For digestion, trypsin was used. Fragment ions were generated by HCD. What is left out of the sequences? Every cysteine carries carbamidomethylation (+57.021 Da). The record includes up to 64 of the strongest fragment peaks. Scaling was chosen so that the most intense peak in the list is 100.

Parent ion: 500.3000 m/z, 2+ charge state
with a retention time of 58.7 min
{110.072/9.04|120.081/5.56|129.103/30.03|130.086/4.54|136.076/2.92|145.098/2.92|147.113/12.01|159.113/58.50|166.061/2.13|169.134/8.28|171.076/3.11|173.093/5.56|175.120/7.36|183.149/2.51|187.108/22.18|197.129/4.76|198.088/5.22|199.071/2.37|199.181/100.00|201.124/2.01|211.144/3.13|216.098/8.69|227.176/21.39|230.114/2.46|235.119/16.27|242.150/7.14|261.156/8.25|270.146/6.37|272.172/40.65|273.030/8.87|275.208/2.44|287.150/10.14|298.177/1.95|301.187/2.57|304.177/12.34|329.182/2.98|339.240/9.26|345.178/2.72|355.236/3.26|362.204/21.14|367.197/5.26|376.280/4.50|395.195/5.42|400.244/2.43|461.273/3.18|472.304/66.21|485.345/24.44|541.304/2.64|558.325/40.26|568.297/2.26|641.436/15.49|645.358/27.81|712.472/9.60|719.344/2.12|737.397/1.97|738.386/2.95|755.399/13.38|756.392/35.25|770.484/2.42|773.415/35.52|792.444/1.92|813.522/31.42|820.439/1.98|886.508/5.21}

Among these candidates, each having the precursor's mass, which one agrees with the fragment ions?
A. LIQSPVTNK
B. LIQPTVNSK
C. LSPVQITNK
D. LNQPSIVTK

LIQSPVTNK, candidate A.

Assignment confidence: 0.90
Ion assignments:
ion	m/z
a2+	199.181
y5+	558.325
y7+	773.415
y7-NH3+	756.392
y1-H2O+	129.103
y6+	645.358
b2+	227.176
y3+	362.204
y7-H2O+	755.399
y1+	147.113
int QS	216.098
int PV-CO	169.134
y2+	261.156
int IQ	242.150
int QS-H2O	198.088
y8+	886.508
int PV	197.129
y1-NH3+	130.086
b3+	355.236
y4+	461.273
int IQS	329.182
y3-NH3+	345.178
y5-NH3+	541.304
int VT	201.124
int PVT	298.177